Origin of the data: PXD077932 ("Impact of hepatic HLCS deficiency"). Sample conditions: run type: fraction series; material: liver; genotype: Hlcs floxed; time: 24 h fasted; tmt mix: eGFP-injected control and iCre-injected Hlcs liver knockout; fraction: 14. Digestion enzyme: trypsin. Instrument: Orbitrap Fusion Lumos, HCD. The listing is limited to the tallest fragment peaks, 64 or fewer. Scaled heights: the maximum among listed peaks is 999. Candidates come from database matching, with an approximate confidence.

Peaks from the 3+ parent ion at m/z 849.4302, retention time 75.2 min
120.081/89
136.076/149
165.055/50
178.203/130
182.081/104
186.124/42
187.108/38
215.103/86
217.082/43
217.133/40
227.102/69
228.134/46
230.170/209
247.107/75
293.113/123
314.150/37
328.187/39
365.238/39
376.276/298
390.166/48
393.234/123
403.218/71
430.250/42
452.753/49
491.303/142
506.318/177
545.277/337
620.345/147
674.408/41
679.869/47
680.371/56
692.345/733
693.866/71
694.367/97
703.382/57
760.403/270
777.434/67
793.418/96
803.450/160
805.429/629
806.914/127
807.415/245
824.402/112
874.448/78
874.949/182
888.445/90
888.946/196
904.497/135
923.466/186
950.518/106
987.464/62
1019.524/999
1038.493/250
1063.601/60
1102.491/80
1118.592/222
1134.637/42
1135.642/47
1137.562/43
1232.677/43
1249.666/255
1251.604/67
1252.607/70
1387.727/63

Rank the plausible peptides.
(tmt)-AEDFIVDVINVDYGM(ox)EDK(tmt)
How sure: 99%
Alternatives: none

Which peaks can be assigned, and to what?
120.081 [immonium F], 136.076 [immonium Y], 187.108 [internal VD-CO], 215.103 [internal VD], 228.134 [internal IN], 230.170 [intact tag], 328.187 [internal IVD], 376.276 [y1], 430.250 [b2], 491.303 [y2], 545.277 [b3], 620.345 [y3], 692.345 [b4], 703.382 [y4-CH4SO], 760.403 [y5-CH4SO], 777.434 [a5], 805.429 [b5], 824.402 [y5], 904.497 [b6], 923.466 [y6-CH4SO], 987.464 [y6], 1019.524 [b7], 1038.493 [y7-CH4SO], 1102.491 [y7], 1118.592 [b8], 1137.562 [y8-CH4SO], 1251.604 [y9-CH4SO], 1252.607 [y9-CH4SO isotope]
Probable second peptide in the scan: (tmt)-YLPAEFLADHPEYPFSEEY, 3+, precursor 849.40. Ions: 182.081 [y1], 506.318 [b2], 674.408 [b4], 803.450 [b5], 950.518 [b6], 1063.601 [b7], 1134.637 [b8], 1249.666 [b9]